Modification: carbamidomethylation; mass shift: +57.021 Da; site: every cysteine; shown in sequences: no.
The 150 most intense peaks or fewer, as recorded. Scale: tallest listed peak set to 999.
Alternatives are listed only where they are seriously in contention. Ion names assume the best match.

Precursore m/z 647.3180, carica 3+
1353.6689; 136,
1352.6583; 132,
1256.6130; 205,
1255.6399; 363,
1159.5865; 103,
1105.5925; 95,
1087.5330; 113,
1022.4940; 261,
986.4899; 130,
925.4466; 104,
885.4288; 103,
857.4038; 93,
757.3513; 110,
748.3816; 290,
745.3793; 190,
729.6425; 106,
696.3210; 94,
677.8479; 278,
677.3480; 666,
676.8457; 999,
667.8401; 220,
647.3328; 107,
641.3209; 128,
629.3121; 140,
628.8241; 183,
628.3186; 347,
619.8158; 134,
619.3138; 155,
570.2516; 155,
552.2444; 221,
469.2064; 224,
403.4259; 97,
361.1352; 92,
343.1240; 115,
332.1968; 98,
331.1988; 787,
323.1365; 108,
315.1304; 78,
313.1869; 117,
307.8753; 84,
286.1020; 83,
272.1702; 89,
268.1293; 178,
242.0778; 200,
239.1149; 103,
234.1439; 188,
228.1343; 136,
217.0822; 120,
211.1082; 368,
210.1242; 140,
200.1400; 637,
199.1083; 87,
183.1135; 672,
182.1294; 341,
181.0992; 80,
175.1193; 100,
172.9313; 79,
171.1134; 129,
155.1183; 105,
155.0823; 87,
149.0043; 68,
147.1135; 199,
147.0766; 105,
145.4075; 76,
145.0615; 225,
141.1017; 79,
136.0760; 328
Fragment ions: y1 +K 147.1135; y2 +S 234.1439; y3 +P 331.1988; y7 748.3816; y8 +H 885.4288; y9 +T 986.4899; y10 +T 1087.5330; y12 +PA 1255.6399; y12++ 628.3186; y13 +P 1352.6583; y13++ 676.8457; b2 +QV 228.1343; y3-H2O 313.1869; y12-H2O++ 619.3138; y13-H2O++ 667.8401; b2-H2O 210.1242; b2-NH3 211.1082; b3-NH3 268.1293; b5-H2O 469.2064; b6-H2O 570.2516; a2 200.1400; precursor-H2O+++ 641.3209; internal GS 145.0615; internal TP-CO 171.1134; internal TP-H2O 181.0992; internal TP 199.1083; internal DT 217.0822; internal TH 239.1149; internal GSDT 361.1352; y12-H2O++ 13C 619.8158; y12++ 13C 628.8241; y13++ 13C 677.3480; y13++ 13C2 677.8479; y13 13C 1353.6689
Candidate: QVGSDTPPATTHTSQTPSK
Certainty: firm, 99%
Calculated mass: 1938.9283 Da; Matched intensity: 63%; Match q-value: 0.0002; Precursor neutral mass: 1938.932 Da; Order not fixed by the main ion series: Q1-V2, G3-T6, P8-A9, T13-T16

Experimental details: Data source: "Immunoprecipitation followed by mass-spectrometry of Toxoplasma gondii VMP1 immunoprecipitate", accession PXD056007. Sample origin: Toxoplasma gondii RH. Recorded for this sample: strain: RH TIR1; material: tachyzoites grown in human foreskin fibroblasts; genotype: VMP1 auxin-inducible degron, HA-tagged; treatment: no auxin (IAA); time: 48 h post-infection; extract: anti-HA immunoprecipitate. For digestion, trypsin was used. Instrument: Q Exactive HF (fragmentation by HCD).